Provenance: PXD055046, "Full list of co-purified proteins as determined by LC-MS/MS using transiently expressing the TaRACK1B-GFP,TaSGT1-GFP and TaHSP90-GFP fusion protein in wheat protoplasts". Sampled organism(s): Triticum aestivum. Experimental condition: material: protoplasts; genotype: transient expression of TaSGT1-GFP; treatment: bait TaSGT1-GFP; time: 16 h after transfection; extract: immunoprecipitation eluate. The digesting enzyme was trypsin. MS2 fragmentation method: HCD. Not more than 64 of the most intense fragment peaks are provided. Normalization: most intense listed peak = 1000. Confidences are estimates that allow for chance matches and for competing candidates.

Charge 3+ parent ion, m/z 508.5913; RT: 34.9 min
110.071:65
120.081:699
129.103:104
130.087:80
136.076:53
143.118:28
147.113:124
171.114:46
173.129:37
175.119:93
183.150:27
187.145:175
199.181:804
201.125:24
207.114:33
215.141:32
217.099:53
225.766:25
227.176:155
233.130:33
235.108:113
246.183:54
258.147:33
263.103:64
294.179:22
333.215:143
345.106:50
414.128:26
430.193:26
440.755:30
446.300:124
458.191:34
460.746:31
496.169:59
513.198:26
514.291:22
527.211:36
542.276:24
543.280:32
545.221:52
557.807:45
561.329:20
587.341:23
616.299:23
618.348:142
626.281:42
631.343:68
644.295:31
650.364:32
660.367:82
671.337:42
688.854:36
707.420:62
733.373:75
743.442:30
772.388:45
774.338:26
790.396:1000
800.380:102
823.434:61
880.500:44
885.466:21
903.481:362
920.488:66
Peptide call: FDFSFHRPLTEK (confidence 99%)
Mods: none | Formula: C72H102N18O19 | Monoisotopic mass: 1522.7569 Da | Error: -3.1 ppm | Backbone bonds with an ion: 8 of 11 | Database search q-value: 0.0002 | Precursor neutral mass: 1522.752 Da | Stretches of unproven order: P8-E11
Peak assignments: 120.081 -> imm. F; 147.113 -> y1; 235.108 -> a2; 129.103 -> y1-H2O; 130.087 -> y1-NH3; 631.343 -> y10(2+); 110.071 -> imm. H; 263.103 -> b2; 557.807 -> y9(2+); 880.500 -> y7; 688.854 -> y11(2+); 258.147 -> y2-H2O; 743.442 -> y6; 440.755 -> y7(2+); 587.341 -> y5; 616.299 -> b10-NH3(2+); 514.291 -> y8(2+); 294.179 -> y5(2+)